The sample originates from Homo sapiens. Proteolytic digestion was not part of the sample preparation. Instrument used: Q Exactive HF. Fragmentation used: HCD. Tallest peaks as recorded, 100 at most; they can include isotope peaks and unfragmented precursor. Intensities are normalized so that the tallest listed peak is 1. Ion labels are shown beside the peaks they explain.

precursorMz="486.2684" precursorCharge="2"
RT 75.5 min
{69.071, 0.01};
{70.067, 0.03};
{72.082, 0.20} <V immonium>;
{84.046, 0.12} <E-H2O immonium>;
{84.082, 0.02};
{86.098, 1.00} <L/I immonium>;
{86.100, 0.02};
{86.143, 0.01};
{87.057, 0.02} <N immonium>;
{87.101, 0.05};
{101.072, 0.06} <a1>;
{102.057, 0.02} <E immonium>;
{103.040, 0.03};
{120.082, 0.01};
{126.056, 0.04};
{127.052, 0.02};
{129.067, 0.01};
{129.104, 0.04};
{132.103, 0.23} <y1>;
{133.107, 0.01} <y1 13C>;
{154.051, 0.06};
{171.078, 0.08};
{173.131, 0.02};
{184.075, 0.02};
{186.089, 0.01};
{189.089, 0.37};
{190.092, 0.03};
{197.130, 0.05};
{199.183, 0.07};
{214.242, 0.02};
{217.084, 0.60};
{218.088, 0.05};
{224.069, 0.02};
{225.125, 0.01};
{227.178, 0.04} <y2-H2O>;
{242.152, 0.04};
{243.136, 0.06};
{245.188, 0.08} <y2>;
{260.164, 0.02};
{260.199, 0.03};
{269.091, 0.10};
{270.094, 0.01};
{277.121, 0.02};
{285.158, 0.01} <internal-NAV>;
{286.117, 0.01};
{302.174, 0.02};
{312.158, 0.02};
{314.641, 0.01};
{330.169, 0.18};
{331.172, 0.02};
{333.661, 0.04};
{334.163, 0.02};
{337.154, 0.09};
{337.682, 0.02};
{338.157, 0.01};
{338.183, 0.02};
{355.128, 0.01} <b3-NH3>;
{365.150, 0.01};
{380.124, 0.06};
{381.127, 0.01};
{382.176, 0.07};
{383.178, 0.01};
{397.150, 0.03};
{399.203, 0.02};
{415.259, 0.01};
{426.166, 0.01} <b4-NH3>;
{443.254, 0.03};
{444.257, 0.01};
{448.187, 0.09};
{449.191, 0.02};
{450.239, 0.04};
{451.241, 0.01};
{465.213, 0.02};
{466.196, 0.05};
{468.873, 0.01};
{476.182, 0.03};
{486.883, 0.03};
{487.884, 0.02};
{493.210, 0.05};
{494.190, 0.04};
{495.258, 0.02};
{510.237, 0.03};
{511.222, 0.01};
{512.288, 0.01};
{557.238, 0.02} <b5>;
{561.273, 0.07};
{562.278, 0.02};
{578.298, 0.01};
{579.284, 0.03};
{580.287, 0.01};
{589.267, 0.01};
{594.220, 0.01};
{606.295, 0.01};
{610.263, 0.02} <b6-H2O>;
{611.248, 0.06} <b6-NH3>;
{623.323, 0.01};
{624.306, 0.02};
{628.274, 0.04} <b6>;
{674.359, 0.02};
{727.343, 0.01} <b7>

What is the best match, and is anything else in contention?
1. QENANAVLL, 0.99

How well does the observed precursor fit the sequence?
The error is +14.3 ppm, given a calculated m/z of 486.2615.

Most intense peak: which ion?
The ion L/I immonium accounts for m/z 86.098: the immonium ion of leucine or isoleucine.

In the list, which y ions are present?
y1 and y2.

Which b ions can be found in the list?
b5, b6 and b7.